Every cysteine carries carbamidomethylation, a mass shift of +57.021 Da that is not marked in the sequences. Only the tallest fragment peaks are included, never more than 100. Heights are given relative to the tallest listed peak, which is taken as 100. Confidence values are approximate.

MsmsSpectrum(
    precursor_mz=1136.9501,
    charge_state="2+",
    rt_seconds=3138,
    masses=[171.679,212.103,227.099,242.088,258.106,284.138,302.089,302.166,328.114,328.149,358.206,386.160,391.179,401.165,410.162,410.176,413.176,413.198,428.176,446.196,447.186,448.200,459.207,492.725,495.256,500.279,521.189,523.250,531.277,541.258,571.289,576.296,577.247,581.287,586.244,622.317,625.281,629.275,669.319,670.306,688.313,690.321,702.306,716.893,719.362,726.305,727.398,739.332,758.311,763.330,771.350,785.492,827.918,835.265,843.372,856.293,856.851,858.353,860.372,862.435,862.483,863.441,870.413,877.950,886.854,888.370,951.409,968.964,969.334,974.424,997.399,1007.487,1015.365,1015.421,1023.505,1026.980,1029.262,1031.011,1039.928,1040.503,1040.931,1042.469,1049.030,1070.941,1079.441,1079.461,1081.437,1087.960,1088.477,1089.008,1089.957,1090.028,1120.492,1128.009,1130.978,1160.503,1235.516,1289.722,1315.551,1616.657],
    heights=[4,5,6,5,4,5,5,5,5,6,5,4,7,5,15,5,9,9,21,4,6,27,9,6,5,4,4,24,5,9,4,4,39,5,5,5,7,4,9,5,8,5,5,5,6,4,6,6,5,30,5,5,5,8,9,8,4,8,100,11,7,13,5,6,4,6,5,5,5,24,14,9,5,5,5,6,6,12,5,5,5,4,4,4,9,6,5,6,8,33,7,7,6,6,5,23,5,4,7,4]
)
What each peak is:
y_3 391.179
y_4 448.200
y_5 577.247
y_6 763.330
y_7 860.372
y_8 974.424
y_9 1160.503
b_2 258.106
b_4 446.196
b_6 688.313
y_13-H3PO4 1616.657
b_3-NH3 328.114
b_4-H2O 428.176
b_5-H2O 541.258
b_6-H2O 670.306
b_9-H3PO4 1015.421
b_11-H3PO4 1315.551
precursor-H3PO4^2+ 1087.960
Candidate: EQSTLES[+79.9663]EEWNPWEGDEK
Conf.: 0.95
Monoisotopic mass: 2271.8845 Da | Intensity explained: 37% | Protein's organism: Homo sapiens | Residues whose order the peaks leave open: E1-Q2, S3-T4, L5-E6, S7-E9, D16-K18

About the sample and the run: Source species: Homo sapiens. The digesting enzyme was trypsin. The instrument in this experiment was autoflex.